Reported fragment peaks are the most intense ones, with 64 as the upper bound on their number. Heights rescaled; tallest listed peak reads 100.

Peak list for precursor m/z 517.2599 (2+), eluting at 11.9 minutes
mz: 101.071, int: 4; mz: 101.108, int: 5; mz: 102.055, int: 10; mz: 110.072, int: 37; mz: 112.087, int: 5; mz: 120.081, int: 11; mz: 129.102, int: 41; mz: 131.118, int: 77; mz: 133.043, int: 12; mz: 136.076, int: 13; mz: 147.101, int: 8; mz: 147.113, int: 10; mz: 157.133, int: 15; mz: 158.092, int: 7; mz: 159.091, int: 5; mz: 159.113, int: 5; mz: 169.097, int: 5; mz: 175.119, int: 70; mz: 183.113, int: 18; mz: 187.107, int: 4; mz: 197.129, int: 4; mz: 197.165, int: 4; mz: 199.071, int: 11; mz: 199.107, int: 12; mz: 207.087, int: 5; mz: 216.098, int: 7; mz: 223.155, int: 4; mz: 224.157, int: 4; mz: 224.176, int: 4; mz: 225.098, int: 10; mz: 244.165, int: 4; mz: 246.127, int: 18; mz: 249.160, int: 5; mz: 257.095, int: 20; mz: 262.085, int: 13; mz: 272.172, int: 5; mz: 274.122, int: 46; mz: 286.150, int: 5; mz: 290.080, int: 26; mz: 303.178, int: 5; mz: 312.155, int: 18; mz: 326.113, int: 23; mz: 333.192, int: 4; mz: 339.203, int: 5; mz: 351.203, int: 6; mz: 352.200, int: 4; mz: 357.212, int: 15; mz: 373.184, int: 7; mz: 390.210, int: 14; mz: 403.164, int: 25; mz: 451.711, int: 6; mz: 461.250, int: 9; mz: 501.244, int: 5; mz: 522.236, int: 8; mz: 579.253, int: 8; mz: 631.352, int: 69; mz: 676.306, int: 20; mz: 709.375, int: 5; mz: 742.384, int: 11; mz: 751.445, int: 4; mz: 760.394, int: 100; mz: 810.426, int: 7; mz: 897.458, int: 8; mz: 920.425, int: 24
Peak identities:
* 175.119 = y1
* 303.178 = y2
* 390.210 = y3
* 461.250 = y4
* 631.352 = y6
* 760.394 = y7
* 920.425 = y8
* 274.122 = b2
* 403.164 = b3
* 158.092 = y1-NH3
* 286.150 = y2-NH3
* 373.184 = y3-NH3
* 501.244 = y5-NH3
* 742.384 = y7-H2O
* 451.711 = y8-H2O 2+
* 246.127 = a2
* 216.098 = internal SQ
* 262.085 = internal C(cam)E-CO
* 290.080 = internal C(cam)E
* 101.071 = immonium Q
* 102.055 = immonium E
* 112.087 = immonium R-NH3
* 133.043 = immonium C(cam)
Ranking:
  LC(cam)ELGASQR [99%]
Formula: C41H72N14O15S
Calculated monoisotopic mass: 1032.5022 Da
Precursor mass error: +2.9 ppm
Matched intensity: 51%
Backbone bonds with an ion: 7 of 8
Observed mass: 1032.505 Da
Residues the ladder does not order: L4-G5

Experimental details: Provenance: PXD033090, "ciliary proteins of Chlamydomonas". Origin (species): Chlamydomonas reinhardtii. Conditions of this sample: strain: 21gr (CC-1690, mt+); genotype: wild type; material: cilia. For digestion, trypsin was used. The instrument was Q Exactive HF, and the fragmentation method was HCD.